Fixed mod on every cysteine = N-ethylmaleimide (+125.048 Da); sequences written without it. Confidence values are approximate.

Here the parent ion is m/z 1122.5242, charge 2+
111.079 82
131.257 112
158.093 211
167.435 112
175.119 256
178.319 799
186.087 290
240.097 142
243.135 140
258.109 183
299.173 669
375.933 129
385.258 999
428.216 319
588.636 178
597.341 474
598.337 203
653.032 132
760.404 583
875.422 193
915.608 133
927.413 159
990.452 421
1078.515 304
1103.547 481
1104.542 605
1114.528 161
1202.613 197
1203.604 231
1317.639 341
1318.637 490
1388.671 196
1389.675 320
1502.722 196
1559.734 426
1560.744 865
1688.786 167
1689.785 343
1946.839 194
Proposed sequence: NALEQEGNADVLDDYPDPIR
ID confidence: almost certain, 99%
PTMs: none | Formula: C95H146N26O37 | Calculated monoisotopic mass: 2243.0342 Da | Measured neutral mass: 2243.034 Da
Matched peaks: {"158.093": "a2", "175.119": "y1", "186.087": "b2", "240.097": "int EQ-H2O", "243.135": "int LE", "258.109": "int EQ", "299.173": "b3", "385.258": "y3", "428.216": "b4", "597.341": "y5", "760.404": "y6", "875.422": "y7", "927.413": "b9", "990.452": "y8", "1103.547": "y9", "1104.542": "y9 13C", "1202.613": "y10", "1317.639": "y11", "1318.637": "y11 13C", "1388.671": "y12", "1389.675": "y12 13C", "1502.722": "y13", "1559.734": "y14", "1688.786": "y15"}

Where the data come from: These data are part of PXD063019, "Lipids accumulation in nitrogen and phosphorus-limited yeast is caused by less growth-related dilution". Organisms in this study: Yarrowia lipolytica and Rhodotorula toruloides. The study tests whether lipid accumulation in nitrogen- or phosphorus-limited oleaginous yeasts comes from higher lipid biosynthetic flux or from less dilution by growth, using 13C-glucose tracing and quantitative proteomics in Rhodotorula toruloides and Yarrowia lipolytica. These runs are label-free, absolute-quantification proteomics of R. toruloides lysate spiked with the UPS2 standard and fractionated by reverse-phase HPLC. Recorded for this sample: strain: IFO0880; material: cells; method: label-free data-dependent acquisition, Orbitrap Fusion Lumos. Proteins were cut into peptides with trypsin. Fragmented by HCD.